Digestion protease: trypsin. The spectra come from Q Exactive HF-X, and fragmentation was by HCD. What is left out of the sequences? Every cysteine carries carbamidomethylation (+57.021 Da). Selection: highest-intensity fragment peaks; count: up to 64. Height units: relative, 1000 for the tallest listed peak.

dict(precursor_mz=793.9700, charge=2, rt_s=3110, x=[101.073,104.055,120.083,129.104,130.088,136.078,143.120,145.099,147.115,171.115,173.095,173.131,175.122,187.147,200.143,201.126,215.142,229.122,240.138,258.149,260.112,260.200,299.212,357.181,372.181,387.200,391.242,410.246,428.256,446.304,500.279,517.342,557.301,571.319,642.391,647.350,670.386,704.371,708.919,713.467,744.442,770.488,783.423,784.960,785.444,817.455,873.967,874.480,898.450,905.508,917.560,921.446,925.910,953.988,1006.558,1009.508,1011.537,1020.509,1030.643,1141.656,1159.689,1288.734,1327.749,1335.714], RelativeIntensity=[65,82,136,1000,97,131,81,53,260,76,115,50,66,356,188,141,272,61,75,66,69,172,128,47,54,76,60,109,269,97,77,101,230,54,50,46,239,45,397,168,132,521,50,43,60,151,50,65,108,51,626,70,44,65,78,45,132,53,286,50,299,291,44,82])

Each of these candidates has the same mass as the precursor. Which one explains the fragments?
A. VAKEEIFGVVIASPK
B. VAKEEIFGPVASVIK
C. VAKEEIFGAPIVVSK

B, which is VAKEEIFGPVASVIK. Tally of matched b and y ions: 15 for A, 20 for B and 15 for C.

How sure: very high, 99%
Fragment assignments:
129.104 y1-H2O+
917.560 y9+
770.488 y8+
708.919 y13++
1159.689 y11+
1288.734 y12+
1030.643 y10+
428.256 b4+
147.115 y1+
670.386 b6+
557.301 b5+
200.143 internal AK
260.200 y2+
713.467 y7+
817.455 b7+
120.083 immonium F
744.442 y14++
299.212 b3+
410.246 b4-H2O+
517.342 y5+
446.304 y4+
130.088 y1-NH3+
143.120 a2+
500.279 internal KEEI
171.115 b2+
240.138 internal KE-H2O
258.149 internal KE
874.480 b8+
571.319 b11++
372.181 internal EEI
642.391 a6+
1327.749 b13+
784.960 precursor-H2O++